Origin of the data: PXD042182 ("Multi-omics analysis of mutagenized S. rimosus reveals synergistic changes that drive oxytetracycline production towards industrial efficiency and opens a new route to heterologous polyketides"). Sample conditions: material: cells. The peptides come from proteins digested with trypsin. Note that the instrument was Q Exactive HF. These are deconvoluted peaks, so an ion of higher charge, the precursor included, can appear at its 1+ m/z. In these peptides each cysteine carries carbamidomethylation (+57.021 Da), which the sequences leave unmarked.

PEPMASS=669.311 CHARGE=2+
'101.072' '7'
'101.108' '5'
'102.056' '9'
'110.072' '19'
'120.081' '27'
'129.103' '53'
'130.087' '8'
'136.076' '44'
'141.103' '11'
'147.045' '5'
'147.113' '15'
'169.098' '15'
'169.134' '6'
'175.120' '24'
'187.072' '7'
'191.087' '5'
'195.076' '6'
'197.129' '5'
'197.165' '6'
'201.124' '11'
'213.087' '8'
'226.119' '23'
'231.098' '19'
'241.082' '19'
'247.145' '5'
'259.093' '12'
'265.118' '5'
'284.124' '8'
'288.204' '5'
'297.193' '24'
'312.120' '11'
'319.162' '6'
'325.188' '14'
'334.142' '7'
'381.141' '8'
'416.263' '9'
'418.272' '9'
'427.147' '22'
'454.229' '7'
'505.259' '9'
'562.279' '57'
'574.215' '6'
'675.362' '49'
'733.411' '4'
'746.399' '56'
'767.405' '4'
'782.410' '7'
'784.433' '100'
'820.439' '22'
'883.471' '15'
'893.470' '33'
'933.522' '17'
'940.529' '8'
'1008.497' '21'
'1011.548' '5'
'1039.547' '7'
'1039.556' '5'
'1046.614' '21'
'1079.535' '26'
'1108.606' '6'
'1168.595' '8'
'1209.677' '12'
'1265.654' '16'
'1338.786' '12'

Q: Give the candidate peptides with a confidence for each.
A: EEADFALGCGIR
Conf.: 0.99

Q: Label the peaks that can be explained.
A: y1 = 175.120, y2 = 288.204, y4 = 505.259, y5 = 562.279, y6 = 675.362, y7 = 746.399, y8 = 893.470, y9 = 1008.497, y10 = 1079.535, b2 = 259.093, b2-H2O = 241.082, b3-H2O = 312.120, b4-H2O = 427.147, b5-H2O = 574.215, a1 = 102.056, a2 = 231.098, int ADF = 334.142, immonium F = 120.081

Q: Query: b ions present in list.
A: b2.

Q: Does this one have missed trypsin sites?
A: Missed sites: 0.